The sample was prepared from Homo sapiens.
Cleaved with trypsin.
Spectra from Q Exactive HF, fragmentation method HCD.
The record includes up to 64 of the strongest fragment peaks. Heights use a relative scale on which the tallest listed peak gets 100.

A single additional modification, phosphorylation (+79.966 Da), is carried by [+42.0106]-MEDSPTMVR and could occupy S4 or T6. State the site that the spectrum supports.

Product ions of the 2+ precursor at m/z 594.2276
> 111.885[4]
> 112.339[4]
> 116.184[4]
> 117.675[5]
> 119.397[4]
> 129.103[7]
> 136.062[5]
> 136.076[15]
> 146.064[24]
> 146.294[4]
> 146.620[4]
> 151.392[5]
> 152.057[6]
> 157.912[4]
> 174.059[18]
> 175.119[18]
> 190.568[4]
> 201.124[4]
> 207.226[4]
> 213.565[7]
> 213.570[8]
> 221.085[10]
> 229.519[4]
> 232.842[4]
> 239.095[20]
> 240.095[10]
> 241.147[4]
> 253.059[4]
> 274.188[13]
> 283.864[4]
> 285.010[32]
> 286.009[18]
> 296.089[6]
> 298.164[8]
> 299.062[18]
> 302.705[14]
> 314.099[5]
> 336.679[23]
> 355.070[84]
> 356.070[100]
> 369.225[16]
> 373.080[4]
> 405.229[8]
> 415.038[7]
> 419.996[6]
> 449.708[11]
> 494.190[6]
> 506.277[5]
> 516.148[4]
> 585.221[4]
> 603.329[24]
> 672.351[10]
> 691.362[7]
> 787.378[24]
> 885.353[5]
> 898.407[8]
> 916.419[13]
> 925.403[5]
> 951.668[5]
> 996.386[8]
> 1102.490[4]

The modified site is S4, giving [+42.0106]-MEDS[+79.9663]PTMVR. The evidence from y4 at 506.277 and y5 at 603.329 fits S4 and not T6.

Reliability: 99%
Identified fragments: 175.12 (y1), 274.19 (y2), 405.23 (y3), 506.28 (y4), 603.33 (y5), 885.35 (y7), 174.06 (b1), 672.35 (y6-98), 336.68 (y6-98^2), 787.38 (y7-98), 916.42 (y8-98), 996.39 (y8-18), 146.06 (a1), 585.22 (precursor-18^2)